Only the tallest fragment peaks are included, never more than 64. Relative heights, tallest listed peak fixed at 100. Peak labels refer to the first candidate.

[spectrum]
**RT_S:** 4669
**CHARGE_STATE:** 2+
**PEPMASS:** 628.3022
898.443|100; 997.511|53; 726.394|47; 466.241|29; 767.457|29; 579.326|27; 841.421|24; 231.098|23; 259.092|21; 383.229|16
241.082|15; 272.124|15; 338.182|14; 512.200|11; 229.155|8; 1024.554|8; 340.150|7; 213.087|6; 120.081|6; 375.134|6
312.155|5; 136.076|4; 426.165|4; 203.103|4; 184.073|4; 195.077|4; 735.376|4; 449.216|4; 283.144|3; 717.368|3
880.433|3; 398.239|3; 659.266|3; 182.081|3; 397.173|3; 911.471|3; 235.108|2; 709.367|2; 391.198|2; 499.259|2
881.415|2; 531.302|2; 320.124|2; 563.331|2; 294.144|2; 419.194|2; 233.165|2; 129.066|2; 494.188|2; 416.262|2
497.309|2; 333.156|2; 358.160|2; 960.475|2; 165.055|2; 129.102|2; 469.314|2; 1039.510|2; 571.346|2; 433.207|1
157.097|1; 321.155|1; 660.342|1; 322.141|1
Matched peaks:
| m/z | ion |
|---|---|
| 182.08 | y(1) |
| 338.18 | y(2) |
| 466.24 | y(3) |
| 579.33 | y(4) |
| 726.39 | y(5) |
| 841.42 | y(6) |
| 898.44 | y(7) |
| 997.51 | y(8) |
| 499.26 | y(8)(2+) |
| 259.09 | b(2) |
| 358.16 | b(3) |
| 321.16 | y(2)-17 |
| 449.22 | y(3)-17 |
| 709.37 | y(5)-17 |
| 880.43 | y(7)-18 |
| 881.42 | y(7)-17 |
| 241.08 | b(2)-18 |
| 340.15 | b(3)-18 |
| 397.17 | b(4)-18 |
| 512.20 | b(5)-18 |
| 659.27 | b(6)-18 |
| 231.10 | a(2) |
| 129.10 | internal-VG-28 |
| 157.10 | internal-VG |
| 272.12 | internal-VGD |
| 320.12 | internal-GDF |
| 419.19 | internal-VGDF |
| 433.21 | internal-GDFI |
| 120.08 | Imm-F |
| 136.08 | Imm-Y |
Putative IDs:
#1 EEVGDFIQRY [very high, 99%]
Elemental formula: C56H82N14O19; Calculated monoisotopic mass: 1254.5881 Da; Error: +1.4 ppm; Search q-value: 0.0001; Source protein: Chromodomain-helicase-DNA-binding protein 1-like (CHD1L, Q86WJ1); Residues: 228-237; Measured neutral mass: 1254.590 Da; Order taken from the database: none

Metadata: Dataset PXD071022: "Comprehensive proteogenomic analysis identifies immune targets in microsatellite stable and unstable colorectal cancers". Derived from Homo sapiens. Conditions of this sample: material: primary tumor tissue (sigmoid colon); clinical group: colon adenocarcinoma; extract: HLA class I peptides (W6/32 immunoprecipitation). No protease was added before measurement. Measurements were performed with Orbitrap Ascend as the instrument.